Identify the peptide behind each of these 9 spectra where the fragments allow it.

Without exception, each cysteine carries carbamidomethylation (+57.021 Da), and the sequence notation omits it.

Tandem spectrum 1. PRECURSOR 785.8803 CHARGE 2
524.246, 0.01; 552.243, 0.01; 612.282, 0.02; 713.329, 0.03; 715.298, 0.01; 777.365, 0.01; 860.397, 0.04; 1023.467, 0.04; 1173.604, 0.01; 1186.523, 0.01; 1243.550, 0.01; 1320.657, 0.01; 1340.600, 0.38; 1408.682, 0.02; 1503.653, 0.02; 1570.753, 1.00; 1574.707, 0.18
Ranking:
  YSEQHKEAAFFK[hydroxyisobutyryl]: 0.25
  YSEQHK[hydroxyisobutyryl]EAAFFK: 0.10
Localization is not certain.
Ion assignments for the leading candidate: 777.365 [precursor-NH3^2]; 1173.604 [y9-H2O]; 1320.657 [y10]; 1570.753 [precursor]

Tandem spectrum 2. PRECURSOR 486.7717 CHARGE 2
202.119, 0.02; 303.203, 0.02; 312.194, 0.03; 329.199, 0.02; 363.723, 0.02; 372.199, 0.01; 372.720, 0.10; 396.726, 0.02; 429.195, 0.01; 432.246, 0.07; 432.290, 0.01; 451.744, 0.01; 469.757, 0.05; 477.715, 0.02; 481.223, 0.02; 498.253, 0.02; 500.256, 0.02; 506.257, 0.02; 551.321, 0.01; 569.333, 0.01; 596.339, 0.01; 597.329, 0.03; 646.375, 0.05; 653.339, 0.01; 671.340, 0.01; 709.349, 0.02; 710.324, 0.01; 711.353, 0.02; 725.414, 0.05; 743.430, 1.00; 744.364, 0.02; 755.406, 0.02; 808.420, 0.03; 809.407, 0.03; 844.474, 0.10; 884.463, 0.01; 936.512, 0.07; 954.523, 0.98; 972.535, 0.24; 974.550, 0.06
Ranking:
  QTPK[hydroxyisobutyryl]EGVK: 0.90
Share of listed intensity explained: 52%
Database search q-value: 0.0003
From protein: Succinate--CoA ligase [GDP-forming] subunit beta, mitochondrial (Suclg2, Q9Z2I8)
Order not shown by the fragments: G6-K8
Ion assignments: 202.119 [a2]; 303.203 [y3]; 312.194 [int(PK[hydroxyisobutyryl])]; 432.246 [y4]; 498.253 [int(PK[hydroxyisobutyryl]EG)]; 597.329 [int(PK[hydroxyisobutyryl]EGV)]; 646.375 [y5]; 709.349 [b6-H2O]; 725.414 [y6-H2O]; 743.430 [y6]; 808.420 [b7-H2O]; 809.407 [b7-NH3]; 844.474 [y7]; 972.535 [precursor]

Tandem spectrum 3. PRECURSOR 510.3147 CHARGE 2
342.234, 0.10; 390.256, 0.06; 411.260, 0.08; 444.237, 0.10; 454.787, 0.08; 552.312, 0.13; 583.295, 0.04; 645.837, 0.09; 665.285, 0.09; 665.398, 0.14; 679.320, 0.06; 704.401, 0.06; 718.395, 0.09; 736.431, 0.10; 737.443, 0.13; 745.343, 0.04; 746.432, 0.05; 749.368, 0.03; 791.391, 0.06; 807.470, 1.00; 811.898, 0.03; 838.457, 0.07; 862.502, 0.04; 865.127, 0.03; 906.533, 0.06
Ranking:
  LVAALYK[hydroxyisobutyryl]R: 0.90
Share of listed intensity explained: 52%
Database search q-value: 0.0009
From protein: Lipoprotein lipase (Lpl, P11152)
Order not shown by the fragments: Y6-R8
Ion assignments: 552.312 [y3]; 665.398 [y4]; 736.431 [y5]; 807.470 [y6]; 906.533 [y7]

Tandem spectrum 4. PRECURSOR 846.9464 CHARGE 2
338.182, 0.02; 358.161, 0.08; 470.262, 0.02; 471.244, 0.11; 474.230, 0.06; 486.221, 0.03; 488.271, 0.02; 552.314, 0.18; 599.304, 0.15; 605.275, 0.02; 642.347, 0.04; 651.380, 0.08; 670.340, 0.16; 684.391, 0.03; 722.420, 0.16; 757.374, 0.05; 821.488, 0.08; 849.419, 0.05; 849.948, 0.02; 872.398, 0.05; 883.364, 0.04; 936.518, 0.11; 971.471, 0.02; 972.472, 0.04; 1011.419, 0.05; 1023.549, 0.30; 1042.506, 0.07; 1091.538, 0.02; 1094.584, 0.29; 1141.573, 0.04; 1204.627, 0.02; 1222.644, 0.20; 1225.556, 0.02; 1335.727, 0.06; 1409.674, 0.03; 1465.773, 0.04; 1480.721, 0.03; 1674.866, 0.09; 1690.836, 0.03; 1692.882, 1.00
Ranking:
  LDELQASDVAVK[hydroxyisobutyryl]YR: 0.90
Share of listed intensity explained: 84%
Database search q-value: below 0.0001
From protein: Nucleoprotein TPR (Tpr, F6ZDS4)
Order not shown by the fragments: L1-E3, Y13-R14
Ion assignments: 338.182 [y2]; 358.161 [b3]; 471.244 [b4]; 486.221 [int(DELQ)]; 552.314 [y3]; 599.304 [b5]; 642.347 [a6]; 651.380 [y4]; 670.340 [b6]; 722.420 [y5]; 757.374 [b7]; 821.488 [y6]; 872.398 [b8]; 936.518 [y7]; 971.471 [b9]; 1023.549 [y8]; 1042.506 [b10]; 1094.584 [y9]; 1141.573 [b11]; 1204.627 [y10-H2O]; 1222.644 [y10]; 1335.727 [y11]; 1692.882 [precursor]

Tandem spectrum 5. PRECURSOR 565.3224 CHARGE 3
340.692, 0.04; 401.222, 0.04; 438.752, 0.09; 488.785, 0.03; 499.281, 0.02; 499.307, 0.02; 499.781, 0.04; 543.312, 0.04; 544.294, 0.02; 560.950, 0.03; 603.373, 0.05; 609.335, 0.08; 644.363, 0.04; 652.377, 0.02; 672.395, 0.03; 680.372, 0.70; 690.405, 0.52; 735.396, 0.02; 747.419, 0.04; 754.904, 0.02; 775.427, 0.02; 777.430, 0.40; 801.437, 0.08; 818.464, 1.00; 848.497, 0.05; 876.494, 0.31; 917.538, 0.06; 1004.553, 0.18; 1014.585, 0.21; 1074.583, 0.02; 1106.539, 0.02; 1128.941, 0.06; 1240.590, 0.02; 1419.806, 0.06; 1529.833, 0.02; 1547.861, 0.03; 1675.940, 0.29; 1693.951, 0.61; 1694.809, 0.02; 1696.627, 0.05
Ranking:
  SLSHLAAPVQSK[hydroxyisobutyryl]LEK: 0.90
Share of listed intensity explained: 86%
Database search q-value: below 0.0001
From protein: Golgin subfamily A member 2 (Golga2, Q921M4)
Order not shown by the fragments: S1-L2, S3-A6, K12-E14
Ion assignments: 340.692 [b7^2]; 401.222 [y6-NH3^2]; 438.752 [b9^2]; 499.281 [y8-NH3^2]; 543.312 [y9^2]; 603.373 [y4]; 609.335 [b6]; 644.363 [b12-H2O^2]; 652.377 [a7]; 672.395 [y5-H2O]; 680.372 [b7]; 690.405 [y5]; 747.419 [y13^2]; 777.430 [b8]; 801.437 [y6-NH3]; 818.464 [y6]; 848.497 [a9]; 876.494 [b9]; 917.538 [y7]; 1004.553 [b10]; 1014.585 [y8]; 1529.833 [b14-H2O]; 1547.861 [b14]; 1693.951 [precursor]

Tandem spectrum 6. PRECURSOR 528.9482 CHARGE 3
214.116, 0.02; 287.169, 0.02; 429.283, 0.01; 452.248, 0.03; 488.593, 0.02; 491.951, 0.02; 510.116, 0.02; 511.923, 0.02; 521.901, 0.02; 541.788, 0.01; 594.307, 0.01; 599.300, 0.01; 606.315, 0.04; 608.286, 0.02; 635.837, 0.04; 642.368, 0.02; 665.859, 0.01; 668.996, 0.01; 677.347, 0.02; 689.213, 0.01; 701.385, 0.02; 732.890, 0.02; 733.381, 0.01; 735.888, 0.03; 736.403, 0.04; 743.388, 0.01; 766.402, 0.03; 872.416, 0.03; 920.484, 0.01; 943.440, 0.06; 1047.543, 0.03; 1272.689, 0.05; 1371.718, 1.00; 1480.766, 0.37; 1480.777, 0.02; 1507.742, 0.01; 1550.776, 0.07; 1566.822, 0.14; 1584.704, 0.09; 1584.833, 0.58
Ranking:
  NVTK[hydroxyisobutyryl]LAHEFFHR: 0.85
Share of listed intensity explained: 61%
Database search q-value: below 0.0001
From protein: Probable arginine--tRNA ligase, mitochondrial (Rars2, Q3U186)
Order not shown by the fragments: K4-L5, H7-E8, F9-R12
Ion assignments: 214.116 [b2]; 287.169 [a3]; 606.315 [y4]; 635.837 [y9^2]; 677.347 [y10-H2O^2]; 735.888 [y11^2]; 872.416 [y6]; 943.440 [y7]; 1371.718 [y10]; 1584.833 [precursor]

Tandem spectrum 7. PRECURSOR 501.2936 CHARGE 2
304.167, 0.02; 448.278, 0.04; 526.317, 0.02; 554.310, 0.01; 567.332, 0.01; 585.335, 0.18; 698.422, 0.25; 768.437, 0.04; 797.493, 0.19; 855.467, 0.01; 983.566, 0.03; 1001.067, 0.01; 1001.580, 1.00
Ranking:
  GFVLHK[hydroxyisobutyryl]SK: 0.90
Share of listed intensity explained: 98%
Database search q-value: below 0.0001
From protein: SERPINE1 mRNA-binding protein 1 (Serbp1, Q9CY58)
Order not shown by the fragments: G1-F2
Ion assignments: 304.167 [b3]; 448.278 [y3]; 526.317 [a5]; 554.310 [b5]; 567.332 [y4-H2O]; 585.335 [y4]; 698.422 [y5]; 768.437 [b6]; 797.493 [y6]; 855.467 [b7]; 1001.580 [precursor]

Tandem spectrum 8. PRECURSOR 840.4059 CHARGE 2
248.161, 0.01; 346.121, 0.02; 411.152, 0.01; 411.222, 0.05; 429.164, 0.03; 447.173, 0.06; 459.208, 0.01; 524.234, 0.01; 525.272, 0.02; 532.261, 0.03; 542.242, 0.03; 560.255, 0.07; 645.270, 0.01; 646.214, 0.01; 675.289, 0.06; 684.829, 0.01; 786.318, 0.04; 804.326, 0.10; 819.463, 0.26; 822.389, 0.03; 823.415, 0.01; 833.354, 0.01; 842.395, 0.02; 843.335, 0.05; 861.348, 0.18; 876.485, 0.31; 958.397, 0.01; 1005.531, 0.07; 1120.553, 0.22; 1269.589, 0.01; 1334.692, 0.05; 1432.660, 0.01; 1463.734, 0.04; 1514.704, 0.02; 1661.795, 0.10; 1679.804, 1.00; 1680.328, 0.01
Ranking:
  SEETLDEGPPK[hydroxyisobutyryl]YTK: 0.90
Share of listed intensity explained: 91%
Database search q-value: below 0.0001
From protein: Peptidyl-prolyl cis-trans isomerase FKBP3 (Fkbp3, Q62446)
Order not shown by the fragments: S1-E2, P10-K11, T13-K14
Ion assignments: 248.161 [y2]; 346.121 [b3]; 411.222 [y3]; 429.164 [b4-H2O]; 447.173 [b4]; 459.208 [int(ETLD)]; 532.261 [a5]; 542.242 [b5-H2O]; 560.255 [b5]; 675.289 [b6]; 786.318 [b7-H2O]; 804.326 [b7]; 819.463 [y6]; 833.354 [a8]; 843.335 [b8-H2O]; 861.348 [b8]; 876.485 [y7]; 958.397 [b9]; 1005.531 [y8]; 1120.553 [y9]; 1269.589 [b11]; 1334.692 [y11]; 1432.660 [b12]; 1463.734 [y12]; 1679.804 [precursor]

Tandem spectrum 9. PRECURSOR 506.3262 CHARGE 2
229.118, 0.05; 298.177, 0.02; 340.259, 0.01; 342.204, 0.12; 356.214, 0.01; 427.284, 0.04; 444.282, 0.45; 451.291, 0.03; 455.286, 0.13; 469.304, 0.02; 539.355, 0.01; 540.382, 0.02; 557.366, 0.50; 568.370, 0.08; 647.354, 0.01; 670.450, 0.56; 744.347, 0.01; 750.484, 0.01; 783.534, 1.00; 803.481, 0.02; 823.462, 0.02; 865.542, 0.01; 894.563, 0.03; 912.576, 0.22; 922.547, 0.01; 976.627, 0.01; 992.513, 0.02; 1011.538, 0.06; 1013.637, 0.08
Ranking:
  VELLLPK[Lactyl]K: 0.75
Ion assignments: 229.118 [b2]; 298.177 [int(PK[Lactyl])]; 340.259 [int(LLL)]; 342.204 [b3]; 444.282 [y3]; 455.286 [b4]; 469.304 [int(ELLL)]; 539.355 [y4-H2O]; 557.366 [y4]; 568.370 [b5]; 670.450 [y5]; 783.534 [y6]; 865.542 [b7]; 894.563 [y7-H2O]; 912.576 [y7]

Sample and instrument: The sample was taken from Mus musculus. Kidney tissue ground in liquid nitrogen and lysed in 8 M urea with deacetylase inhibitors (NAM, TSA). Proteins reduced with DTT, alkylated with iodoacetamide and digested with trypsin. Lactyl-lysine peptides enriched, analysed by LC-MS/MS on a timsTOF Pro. Protein digestion was performed with trypsin. Source instrument: timsTOF Pro. Fragment m/z values are singly charged equivalents where a charge could be assigned, and as recorded otherwise.